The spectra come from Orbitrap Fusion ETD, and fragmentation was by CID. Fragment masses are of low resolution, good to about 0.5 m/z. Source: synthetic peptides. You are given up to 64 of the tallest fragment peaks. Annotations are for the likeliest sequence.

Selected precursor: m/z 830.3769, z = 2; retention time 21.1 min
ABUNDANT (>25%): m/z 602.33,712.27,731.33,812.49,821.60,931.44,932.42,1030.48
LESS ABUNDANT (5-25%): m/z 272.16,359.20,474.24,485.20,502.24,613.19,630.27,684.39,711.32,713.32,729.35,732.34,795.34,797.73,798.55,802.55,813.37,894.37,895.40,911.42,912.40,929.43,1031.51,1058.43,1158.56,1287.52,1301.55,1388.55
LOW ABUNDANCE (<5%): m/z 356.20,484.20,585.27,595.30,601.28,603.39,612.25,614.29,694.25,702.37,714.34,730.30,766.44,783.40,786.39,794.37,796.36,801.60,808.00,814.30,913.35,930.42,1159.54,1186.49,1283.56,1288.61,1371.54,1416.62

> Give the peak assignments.
272.16 = y2; 359.20 = y3; 474.24 = y4; 602.33 = y5; 731.33 = y6; 931.44 = y8; 1030.48 = y9; 1158.56 = y10; 1287.52 = y11; 1416.62 = y12; 766.44 = y13++; 502.24 = b4; 630.27 = b5; 729.35 = b6; 929.43 = b8; 1058.43 = b9; 1186.49 = b10; 1301.55 = b11; 1388.55 = b12; 585.27 = y5-NH3; 356.20 = b3-NH3; 484.20 = b4-H2O; 485.20 = b4-NH3; 612.25 = b5-H2O; 613.19 = b5-NH3; 711.32 = b6-H2O; 712.27 = b6-NH3; 911.42 = b8-H2O; 1283.56 = b11-H2O; 1371.54 = b12-NH3; 812.49 = b7-H2O or y7-H2O; 821.60 = precursor-H2O++; 603.39 = y5 M+1; 614.29 = b5-NH3 M+1; 730.30 = b6 M+1; 732.34 = y6 M+1; 930.42 = b8 M+1; 932.42 = y8 M+1; 1031.51 = y9 M+1; 1159.54 = y10 M+1; 1288.61 = y11 M+1

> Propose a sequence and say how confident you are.
- QDEEQVTVEQDSPR [secure]

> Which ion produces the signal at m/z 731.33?
m/z 731.33 is labelled y6, which refers to the last 6 residues (EQDSPR), charge 1+.

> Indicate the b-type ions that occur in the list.
b4, b5, b6, b8, b9, b10, b11 and b12.